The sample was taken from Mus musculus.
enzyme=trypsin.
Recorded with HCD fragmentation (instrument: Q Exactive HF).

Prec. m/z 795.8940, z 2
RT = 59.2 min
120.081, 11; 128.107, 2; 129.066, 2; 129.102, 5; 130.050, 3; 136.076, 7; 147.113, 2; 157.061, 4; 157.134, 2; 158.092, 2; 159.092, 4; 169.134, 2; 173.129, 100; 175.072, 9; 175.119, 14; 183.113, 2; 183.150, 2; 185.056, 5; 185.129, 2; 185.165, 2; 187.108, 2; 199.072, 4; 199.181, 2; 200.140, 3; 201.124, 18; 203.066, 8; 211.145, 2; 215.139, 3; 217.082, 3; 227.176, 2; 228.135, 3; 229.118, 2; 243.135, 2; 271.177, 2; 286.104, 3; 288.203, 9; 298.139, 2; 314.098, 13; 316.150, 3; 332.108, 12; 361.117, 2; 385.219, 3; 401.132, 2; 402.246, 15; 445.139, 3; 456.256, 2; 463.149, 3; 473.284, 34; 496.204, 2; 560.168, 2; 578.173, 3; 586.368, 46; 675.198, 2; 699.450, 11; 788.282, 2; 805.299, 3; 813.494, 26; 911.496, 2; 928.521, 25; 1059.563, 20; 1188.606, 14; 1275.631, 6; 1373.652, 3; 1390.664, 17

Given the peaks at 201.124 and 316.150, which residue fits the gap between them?
The observed gap, 115.026, agrees with the residue mass of asparagine (N) with deamidation, 115.027.

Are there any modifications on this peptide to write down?
Yes. Modification list: deamidation on N3.

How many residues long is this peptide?
14 amino acid residues.

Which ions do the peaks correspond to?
[(157.134, "int LA-CO"), (158.092, "y1-NH3"), (173.129, "a2"), (175.072, "int N(deam)S-CO"), (175.119, "y1"), (183.113, "b2-H2O"), (185.056, "int N(deam)S-H2O"), (185.129, "int LA"), (199.072, "int SE-H2O"), (199.181, "int IL-CO"), (200.140, "int NI-CO"), (201.124, "b2"), (203.066, "int N(deam)S"), (217.082, "int SE"), (227.176, "int IL"), (228.135, "int NI"), (229.118, "int LN(deam)"), (271.177, "y2-NH3"), (288.203, "y2"), (298.139, "b3-H2O"), (314.098, "int N(deam)SE-H2O"), (316.150, "b3"), (332.108, "int N(deam)SE"), (361.117, "int MDN"), (385.219, "y3-NH3"), (402.246, "y3"), (456.256, "y4-NH3"), (463.149, "int N(deam)SEM"), (473.284, "y4"), (586.368, "y5"), (699.450, "y6"), (813.494, "y7"), (911.496, "y8-NH3"), (928.521, "y8"), (1059.563, "y9"), (1188.606, "y10"), (1275.631, "y11"), (1390.664, "y12")]

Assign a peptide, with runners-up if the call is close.
SLN(deam)SEMDNILANLR, very high

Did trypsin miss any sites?
Missed sites: 0.

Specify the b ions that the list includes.
b2 and b3.